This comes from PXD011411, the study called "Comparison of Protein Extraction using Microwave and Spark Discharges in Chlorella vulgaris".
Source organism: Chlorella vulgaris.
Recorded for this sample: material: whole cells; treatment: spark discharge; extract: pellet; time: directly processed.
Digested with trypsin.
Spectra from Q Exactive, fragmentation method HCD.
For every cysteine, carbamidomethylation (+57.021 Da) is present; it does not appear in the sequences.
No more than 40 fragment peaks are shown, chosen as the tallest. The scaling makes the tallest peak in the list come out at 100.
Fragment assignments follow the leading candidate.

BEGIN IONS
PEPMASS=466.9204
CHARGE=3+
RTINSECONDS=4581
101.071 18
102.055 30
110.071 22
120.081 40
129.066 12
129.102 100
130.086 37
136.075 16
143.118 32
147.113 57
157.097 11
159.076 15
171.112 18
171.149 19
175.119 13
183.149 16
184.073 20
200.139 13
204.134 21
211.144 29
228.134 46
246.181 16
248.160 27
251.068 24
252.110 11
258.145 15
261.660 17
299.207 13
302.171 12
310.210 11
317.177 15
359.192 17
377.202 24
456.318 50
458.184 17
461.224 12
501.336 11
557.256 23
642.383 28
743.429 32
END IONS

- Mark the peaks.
  147.113 y1 +K; 246.181 y2 +V; 456.318 y4 +PL; 642.383 y6 +GE; 743.429 y7 +T; 171.112 b2 +VA; 228.134 b3 +G; 557.256 b6 +VDD; 129.102 y1-18; 130.086 y1-17; 143.118 a2; 200.139 a3; 258.145 int(VTG); 310.210 int(PLV); 102.055 Imm-E

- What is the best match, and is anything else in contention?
  VAGVDDVTGEPLVK (99%)